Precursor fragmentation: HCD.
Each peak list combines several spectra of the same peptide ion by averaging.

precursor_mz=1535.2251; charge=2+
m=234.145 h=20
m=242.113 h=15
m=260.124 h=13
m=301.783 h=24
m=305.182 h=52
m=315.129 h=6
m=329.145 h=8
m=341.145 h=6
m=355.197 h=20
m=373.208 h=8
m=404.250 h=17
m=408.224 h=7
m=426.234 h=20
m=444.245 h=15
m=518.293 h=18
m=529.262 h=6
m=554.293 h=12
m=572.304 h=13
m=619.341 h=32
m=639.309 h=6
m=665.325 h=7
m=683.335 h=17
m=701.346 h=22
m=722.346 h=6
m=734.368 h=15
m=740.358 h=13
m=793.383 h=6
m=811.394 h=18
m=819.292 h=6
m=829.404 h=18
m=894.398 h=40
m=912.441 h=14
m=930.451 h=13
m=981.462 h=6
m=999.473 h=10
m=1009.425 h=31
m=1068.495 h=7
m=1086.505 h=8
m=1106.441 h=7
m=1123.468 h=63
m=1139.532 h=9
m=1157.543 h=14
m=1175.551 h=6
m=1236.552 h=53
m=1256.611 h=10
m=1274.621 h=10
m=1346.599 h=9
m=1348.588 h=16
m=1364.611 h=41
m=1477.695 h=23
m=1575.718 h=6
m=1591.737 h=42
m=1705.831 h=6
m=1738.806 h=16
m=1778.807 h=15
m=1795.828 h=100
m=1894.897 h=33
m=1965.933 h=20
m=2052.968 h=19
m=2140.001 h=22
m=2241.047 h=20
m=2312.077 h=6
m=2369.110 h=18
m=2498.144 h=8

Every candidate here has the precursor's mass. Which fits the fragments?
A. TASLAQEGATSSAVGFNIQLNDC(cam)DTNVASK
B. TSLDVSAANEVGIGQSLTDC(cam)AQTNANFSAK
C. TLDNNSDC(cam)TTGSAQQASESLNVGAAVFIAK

A, which is TASLAQEGATSSAVGFNIQLNDC(cam)DTNVASK.

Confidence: 0.99
Peak identities:
mz,ion
234.145,y2
242.113,b3-H2O
260.124,b3
305.182,y3
315.129,int QEG
329.145,int AQE
355.197,b4-H2O
373.208,b4
404.250,y4
426.234,b5-H2O
444.245,b5
518.293,y5
554.293,b6-H2O
572.304,b6
619.341,y6
683.335,b7-H2O
701.346,b7
734.368,y7
740.358,b8-H2O
811.394,b9-H2O
829.404,b9
894.398,y8
912.441,b10-H2O
930.451,b10
999.473,b11-H2O
1009.425,y9
1086.505,b12-H2O
1106.441,y10-NH3
1123.468,y10
1157.543,b13-H2O
1175.551,b13
1236.552,y11
1256.611,b14-H2O
1274.621,b14
1346.599,y12-H2O
1364.611,y12
1477.695,y13
1575.718,b17-NH3
1591.737,y14
1705.831,b18
1738.806,y15
1778.807,y16-NH3
1795.828,y16
1894.897,y17
1965.933,y18
2052.968,y19
2140.001,y20
2241.047,y21
2312.077,y22
2369.110,y23
2498.144,y24